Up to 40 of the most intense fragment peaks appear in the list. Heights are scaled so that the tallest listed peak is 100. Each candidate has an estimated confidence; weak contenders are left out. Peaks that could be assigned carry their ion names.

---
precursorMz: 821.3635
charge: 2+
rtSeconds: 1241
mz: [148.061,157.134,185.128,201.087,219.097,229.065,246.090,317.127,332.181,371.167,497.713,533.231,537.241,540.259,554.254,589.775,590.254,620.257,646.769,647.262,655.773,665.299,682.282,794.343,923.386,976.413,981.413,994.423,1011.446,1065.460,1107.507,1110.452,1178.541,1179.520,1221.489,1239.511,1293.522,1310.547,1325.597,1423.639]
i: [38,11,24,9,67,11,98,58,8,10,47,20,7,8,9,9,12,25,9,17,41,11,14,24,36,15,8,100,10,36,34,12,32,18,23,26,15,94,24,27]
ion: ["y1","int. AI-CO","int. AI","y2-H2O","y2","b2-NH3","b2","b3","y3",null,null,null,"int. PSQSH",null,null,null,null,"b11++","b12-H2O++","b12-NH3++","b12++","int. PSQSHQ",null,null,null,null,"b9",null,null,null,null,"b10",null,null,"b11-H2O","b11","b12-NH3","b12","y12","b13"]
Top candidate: MNAPSQSHQEEAIAE
Confidence: 0.99
Calculated monoisotopic mass: 1640.7100 Da
Mass error: +1.5 ppm
Matched intensity: 60%
Bond coverage: 8 of 14
Observed mass: 1640.712 Da
Order not shown by the fragments: M1-N2, P4-Q9

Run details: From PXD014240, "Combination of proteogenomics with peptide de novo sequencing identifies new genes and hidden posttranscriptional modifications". Species sampled: Sordaria macrospora. The sample: strain: R19027 (wild type); genotype: wild type; genome: PRJNA391581; material: mycelium; time: 7 days; medium: BMM liquid medium; method: trypsin digestion, pH 8. The digestion used trypsin.